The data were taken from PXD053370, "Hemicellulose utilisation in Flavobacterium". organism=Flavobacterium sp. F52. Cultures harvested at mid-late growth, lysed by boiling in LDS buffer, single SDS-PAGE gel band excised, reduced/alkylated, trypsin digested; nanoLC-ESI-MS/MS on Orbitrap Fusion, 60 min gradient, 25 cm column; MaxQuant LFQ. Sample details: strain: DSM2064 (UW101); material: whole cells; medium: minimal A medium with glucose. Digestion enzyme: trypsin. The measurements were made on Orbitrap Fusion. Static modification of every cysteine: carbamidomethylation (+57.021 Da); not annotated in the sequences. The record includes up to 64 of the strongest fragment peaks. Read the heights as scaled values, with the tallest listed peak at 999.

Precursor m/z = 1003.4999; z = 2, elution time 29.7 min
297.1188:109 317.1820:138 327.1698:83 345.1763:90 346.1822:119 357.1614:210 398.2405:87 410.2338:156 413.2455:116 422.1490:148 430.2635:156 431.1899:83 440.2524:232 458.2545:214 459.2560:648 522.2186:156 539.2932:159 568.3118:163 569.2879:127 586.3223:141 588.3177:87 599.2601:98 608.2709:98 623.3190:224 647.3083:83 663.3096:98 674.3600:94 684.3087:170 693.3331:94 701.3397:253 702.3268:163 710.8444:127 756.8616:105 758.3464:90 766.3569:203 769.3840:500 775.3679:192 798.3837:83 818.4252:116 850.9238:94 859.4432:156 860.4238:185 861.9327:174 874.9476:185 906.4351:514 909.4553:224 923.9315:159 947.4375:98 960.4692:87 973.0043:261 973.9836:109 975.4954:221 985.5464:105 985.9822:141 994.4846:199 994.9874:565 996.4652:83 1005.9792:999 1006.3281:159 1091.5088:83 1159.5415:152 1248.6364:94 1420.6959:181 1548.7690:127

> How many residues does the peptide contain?
18 residues long.

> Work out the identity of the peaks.
mz,ion
459.2560,y4+
769.3840,y6+ +FY
906.4351,y7+ +H
1248.6364,y10+ +QTI
1420.6959,y12+ +N[+0.9840]G
710.8444,y12++
1548.7690,y13+ +Q
909.4553,y16++ +VGL
345.1763,b4+
458.2545,b5+ +L
586.3223,b6+ +Q
701.3397,b7+ +N[+0.9840]
702.3268,y12-NH3++
766.3569,y13-NH3++
850.9238,y15-H2O++
327.1698,b4-H2O+
440.2524,b5-H2O+
568.3118,b6-H2O+
569.2879,b6-NH3+
684.3087,b7-NH3+
317.1820,a4+
430.2635,a5+
994.4846,parent-H2O++
994.9874,parent-NH3++
398.2405,internal VGLQ

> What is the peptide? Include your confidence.
#1 STVGLQN[+0.9840]GQTIHFYPTNK - confident

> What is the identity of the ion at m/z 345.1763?
It is b4+ at m/z 345.1763: the first 4 residues (STVG), charge 1+.

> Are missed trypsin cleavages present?
No, none.

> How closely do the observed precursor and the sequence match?
The calculated value is m/z 1003.5025, and the resulting error is -2.6 ppm.

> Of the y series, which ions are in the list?
y4, y6, y7, y10, y12, y13 and y16.